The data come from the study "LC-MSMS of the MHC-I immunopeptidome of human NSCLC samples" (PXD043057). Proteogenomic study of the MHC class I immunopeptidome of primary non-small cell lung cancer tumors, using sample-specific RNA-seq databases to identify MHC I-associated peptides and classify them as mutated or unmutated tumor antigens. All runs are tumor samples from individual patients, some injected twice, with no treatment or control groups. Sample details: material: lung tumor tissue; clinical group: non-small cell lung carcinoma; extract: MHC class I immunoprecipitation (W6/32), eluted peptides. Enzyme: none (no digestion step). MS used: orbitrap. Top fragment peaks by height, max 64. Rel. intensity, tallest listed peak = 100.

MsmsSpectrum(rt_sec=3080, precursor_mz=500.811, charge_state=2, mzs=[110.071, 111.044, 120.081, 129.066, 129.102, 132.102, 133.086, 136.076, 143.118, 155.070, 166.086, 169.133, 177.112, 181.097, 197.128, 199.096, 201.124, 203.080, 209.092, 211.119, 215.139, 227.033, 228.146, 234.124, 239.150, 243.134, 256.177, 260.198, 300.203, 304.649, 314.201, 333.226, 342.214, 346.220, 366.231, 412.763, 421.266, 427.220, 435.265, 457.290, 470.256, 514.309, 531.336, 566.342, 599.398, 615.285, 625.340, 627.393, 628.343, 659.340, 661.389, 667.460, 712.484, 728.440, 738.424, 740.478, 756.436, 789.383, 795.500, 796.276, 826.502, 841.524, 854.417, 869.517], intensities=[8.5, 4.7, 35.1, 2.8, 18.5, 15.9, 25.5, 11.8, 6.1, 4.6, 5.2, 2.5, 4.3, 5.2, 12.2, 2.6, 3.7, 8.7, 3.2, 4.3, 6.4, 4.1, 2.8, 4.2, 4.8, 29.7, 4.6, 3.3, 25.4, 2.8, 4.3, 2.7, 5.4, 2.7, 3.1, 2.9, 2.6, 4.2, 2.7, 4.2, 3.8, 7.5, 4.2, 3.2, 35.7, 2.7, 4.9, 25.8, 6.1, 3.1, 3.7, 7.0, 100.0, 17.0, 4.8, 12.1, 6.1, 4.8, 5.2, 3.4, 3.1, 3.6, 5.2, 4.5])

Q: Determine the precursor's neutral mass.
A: Mass (neutral) 999.607 Da, computed as (m/z − 1.00728) × 2.

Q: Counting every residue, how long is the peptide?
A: 9 residues long.

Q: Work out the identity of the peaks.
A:
* 132.102 = y1 +L
* 228.146 = b2 +AR
* 457.290 = b4 +TK
* 514.309 = b5 +G
* 627.393 = b6 +I
* 314.201 = b6(2+)
* 740.478 = b7 +L
* 869.517 = b8 +E
* 435.265 = b8(2+)
* 243.134 = y2-H2O
* 211.119 = b2-NH3
* 599.398 = a6
* 712.484 = a7
* 841.524 = a8

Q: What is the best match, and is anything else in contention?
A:
  ARTKGILEL: high